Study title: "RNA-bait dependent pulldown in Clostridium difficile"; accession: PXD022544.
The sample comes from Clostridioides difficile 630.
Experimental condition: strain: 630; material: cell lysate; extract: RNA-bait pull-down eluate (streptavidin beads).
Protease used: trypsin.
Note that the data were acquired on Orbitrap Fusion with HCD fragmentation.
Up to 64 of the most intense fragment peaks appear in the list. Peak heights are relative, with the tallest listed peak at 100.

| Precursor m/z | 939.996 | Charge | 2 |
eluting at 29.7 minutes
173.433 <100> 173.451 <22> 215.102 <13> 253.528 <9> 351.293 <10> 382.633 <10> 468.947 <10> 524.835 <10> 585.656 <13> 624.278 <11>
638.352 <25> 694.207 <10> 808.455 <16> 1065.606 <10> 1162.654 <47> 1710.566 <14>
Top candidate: VDVTGGSTPSAVAVSGFVTK [90%]
Molecular formula: C82H135N21O29
Bond coverage: 5 of 19
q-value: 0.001
Taxon: Clostridioides difficile
Measured neutral mass: 1877.977 Da
Order taken from the database: V1-D2, V3-T8, S10-V12, A13-V14, S15-K20
Explained peaks:
  638.352 y6
  808.455 y8
  1065.606 y11
  1162.654 y12
  215.102 b2